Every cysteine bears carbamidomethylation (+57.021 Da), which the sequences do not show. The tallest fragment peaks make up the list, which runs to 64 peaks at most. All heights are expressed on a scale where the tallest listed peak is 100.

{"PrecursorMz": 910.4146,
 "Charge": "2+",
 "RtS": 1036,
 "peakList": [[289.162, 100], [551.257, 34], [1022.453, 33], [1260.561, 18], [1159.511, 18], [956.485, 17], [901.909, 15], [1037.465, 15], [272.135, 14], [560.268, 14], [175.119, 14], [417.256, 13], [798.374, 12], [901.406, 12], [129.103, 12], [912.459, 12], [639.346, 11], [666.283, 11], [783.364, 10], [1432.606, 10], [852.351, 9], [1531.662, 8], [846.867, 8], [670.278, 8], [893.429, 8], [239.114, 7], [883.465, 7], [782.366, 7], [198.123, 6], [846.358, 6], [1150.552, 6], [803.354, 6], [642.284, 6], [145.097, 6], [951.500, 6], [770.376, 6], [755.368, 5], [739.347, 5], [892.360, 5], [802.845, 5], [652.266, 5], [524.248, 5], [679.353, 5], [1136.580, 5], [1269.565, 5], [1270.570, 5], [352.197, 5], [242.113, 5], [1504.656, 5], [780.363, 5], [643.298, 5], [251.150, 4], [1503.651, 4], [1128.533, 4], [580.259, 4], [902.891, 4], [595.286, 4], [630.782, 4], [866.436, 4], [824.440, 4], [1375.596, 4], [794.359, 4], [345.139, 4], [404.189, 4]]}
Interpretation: KSTAGDTHLGGEDFDNR (confidence 99%)
Mods: none | Chemical formula: C74H114N24O30 | Calculated mass: 1818.8133 Da | Mass error: +0.8 ppm | Backbone bonds with an ion: 14 of 16 | Observed mass: 1818.815 Da | Order not shown by the fragments: L9-G10, G11-E12
Interpreted peaks: y1 (175.119) | b2-H2O (198.123) | internal-TH (239.114) | internal-HL (251.150) | y2-NH3 (272.135) | y2 (289.162) | internal-TAGD (345.139) | internal-THL (352.197) | y3 (404.189) | y4 (551.257) | b6 (560.268) | y10(2+) (580.259) | y11(2+) (630.782) | b7-H2O (643.298) | y5 (666.283) | a8 (770.376) | b8-H2O (780.363) | b8 (798.374) | y15(2+) (802.845) | y15(2+) iso1 (803.354) | y16(2+) (846.358) | y16(2+) iso1 (846.867) | y7 (852.351) | p-H2O(2+) (901.406) | p-H2O(2+) iso1 (901.909) | y9 (1022.453) | y10 (1159.511) | y11 (1260.561) | b13 (1269.565) | b13 iso1 (1270.570) | y12 (1375.596) | y13 (1432.606) | y14 (1503.651) | y14 iso1 (1504.656) | b15 (1531.662)

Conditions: Taxon: Homo sapiens. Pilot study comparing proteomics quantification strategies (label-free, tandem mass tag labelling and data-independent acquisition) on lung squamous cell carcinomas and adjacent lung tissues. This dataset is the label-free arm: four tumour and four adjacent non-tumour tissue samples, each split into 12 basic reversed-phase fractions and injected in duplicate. Experimental condition: material: lung tissue; clinical group: lung squamous cell carcinoma tumor; method: label-free LC-MS/MS, Q Exactive, basic reversed-phase fractionation; fraction: bRPLC fraction 09. Fragment ions were generated by HCD.